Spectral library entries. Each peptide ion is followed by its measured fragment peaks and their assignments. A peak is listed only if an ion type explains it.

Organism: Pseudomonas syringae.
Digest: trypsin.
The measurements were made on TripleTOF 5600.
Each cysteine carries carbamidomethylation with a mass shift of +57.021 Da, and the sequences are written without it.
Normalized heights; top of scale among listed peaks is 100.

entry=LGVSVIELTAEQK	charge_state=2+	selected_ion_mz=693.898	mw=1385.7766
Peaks
270.179 → 9 = b3
275.169 → 9 = y2
339.203 → 24 = b4-H2O
357.214 → 14 = b4
386.198 → 7 = y3-H2O
428.288 → 13 = a5
438.271 → 15 = b5-H2O
456.280 → 11 = b5
475.248 → 17 = y4
576.302 → 32 = y5
689.384 → 17 = y6
818.437 → 49 = y7
931.507 → 100 = y8
1030.564 → 19 = y9
1117.603 → 48 = y10
1386.788 → 41 = prec
$$$$
Probability: 99%

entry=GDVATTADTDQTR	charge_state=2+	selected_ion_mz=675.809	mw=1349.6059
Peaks
244.126 → 6 = a3
272.122 → 40 = b3
343.161 → 21 = b4
345.139 → 8 = int. TDQ
404.223 → 18 = y3
416.211 → 5 = a5
426.191 → 9 = b5-H2O
444.205 → 20 = b5
519.251 → 8 = y4
527.239 → 12 = b6-H2O
540.256 → 5 = y10(2+)
598.282 → 5 = b7-H2O
616.295 → 5 = b7
620.297 → 35 = y5
735.322 → 67 = y6
806.356 → 81 = y7
907.405 → 100 = y8
990.443 → 10 = y9-H2O
1008.468 → 72 = y9
1061.484 → 8 = y10-H2O
1079.499 → 50 = y10
$$$$
Probability: 99%